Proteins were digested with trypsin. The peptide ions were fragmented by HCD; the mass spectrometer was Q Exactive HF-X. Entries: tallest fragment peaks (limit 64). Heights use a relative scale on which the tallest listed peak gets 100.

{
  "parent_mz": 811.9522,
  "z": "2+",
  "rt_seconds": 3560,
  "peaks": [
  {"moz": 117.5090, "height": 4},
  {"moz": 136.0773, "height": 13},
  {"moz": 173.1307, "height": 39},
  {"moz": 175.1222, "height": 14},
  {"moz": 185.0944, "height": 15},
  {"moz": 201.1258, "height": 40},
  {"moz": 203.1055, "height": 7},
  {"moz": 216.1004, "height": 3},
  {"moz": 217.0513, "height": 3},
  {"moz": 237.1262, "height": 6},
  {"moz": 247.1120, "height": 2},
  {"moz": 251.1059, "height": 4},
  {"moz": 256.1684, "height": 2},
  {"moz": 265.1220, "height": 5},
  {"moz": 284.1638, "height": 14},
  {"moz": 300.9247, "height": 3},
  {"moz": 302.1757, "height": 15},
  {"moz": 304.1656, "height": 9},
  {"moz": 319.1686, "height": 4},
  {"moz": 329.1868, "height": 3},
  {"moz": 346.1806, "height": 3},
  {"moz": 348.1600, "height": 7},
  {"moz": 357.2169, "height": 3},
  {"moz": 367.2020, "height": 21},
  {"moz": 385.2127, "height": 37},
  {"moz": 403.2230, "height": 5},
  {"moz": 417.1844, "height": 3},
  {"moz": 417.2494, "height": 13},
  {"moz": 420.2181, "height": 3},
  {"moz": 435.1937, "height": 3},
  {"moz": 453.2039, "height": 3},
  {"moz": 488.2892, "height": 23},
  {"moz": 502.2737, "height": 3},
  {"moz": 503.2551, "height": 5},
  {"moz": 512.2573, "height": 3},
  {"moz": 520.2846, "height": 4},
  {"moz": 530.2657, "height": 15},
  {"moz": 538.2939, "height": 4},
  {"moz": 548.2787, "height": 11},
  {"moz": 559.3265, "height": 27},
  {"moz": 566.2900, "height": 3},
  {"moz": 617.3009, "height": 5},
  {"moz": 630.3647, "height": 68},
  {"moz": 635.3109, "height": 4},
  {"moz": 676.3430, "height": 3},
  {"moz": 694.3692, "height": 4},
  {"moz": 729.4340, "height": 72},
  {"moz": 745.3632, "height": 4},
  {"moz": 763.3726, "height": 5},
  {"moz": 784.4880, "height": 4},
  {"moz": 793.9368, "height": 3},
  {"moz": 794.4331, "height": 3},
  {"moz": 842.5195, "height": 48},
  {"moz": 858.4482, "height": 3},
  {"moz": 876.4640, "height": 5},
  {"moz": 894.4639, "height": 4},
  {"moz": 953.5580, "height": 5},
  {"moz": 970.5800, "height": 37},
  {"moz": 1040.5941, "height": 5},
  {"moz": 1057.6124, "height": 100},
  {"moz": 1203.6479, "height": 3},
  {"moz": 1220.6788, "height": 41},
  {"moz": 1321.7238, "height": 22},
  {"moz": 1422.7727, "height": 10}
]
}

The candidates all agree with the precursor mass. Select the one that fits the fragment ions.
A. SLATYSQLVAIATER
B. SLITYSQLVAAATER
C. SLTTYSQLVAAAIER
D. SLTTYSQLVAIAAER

SLTTYSQLVAAAIER, candidate C.

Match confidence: confident, 99%
Assigned peaks:
1057.61 y10
729.43 y7
630.36 y6
842.52 y8
1220.68 y11
201.13 b2
173.13 a2
385.21 b4-18
970.58 y9
559.33 y5
488.29 y4
1321.72 y12
302.18 b3
185.09 internal TT-18
284.16 b3-18
175.12 y1
417.25 y3
136.08 imm Y
548.28 b5-18
1422.77 y13
304.17 y2
203.11 internal TT
237.13 internal TY-28
403.22 b4
265.12 internal TY
763.37 b7-18
1040.59 y10-17
876.46 b8-18
953.56 y9-17
538.29 a5
635.31 b6-18
251.11 internal YS
894.46 b8
566.29 b5
216.10 internal SQ
453.20 internal TTYS
329.19 internal SQL
1203.65 y11-17
256.17 internal AAI
247.11 internal TY-18